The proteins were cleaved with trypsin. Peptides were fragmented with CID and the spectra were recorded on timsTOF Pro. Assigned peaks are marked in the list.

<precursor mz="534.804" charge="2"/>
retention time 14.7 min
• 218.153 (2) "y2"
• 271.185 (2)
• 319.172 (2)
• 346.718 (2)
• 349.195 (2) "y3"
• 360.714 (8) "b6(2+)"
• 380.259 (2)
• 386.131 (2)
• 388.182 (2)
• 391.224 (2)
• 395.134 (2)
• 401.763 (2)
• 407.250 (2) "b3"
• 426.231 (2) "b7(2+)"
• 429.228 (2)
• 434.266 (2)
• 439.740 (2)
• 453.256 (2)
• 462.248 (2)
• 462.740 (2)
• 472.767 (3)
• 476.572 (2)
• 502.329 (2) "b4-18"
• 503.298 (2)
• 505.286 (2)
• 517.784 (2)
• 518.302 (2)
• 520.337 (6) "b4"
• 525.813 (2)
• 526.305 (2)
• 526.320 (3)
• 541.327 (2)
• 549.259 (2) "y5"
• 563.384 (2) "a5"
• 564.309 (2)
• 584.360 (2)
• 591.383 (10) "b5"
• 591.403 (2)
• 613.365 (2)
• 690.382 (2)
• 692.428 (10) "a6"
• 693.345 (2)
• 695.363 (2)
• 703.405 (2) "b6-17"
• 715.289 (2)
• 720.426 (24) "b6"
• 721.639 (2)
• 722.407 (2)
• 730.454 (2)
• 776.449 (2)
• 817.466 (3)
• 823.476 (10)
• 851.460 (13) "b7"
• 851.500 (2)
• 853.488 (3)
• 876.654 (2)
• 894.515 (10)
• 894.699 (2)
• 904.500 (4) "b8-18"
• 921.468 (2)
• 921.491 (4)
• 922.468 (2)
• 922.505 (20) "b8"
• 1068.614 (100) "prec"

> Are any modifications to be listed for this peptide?
Nope.

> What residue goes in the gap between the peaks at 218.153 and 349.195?
It works out to 131.042, which fits methionine (M) (residue mass 131.040).

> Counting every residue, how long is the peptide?
The peptide is 9 residues long.

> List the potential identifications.
RHILAEMAK
Chance of being right: 0.99

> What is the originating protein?
Polyribonucleotide nucleotidyltransferase 1, chloroplastic (PNP1, Q8GZQ3), residues 670 to 678 (shared; other genes: 2).

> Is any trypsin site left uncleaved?
1 missed: after R1.

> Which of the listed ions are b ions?
b3, b4, b5, b6, b7 and b8.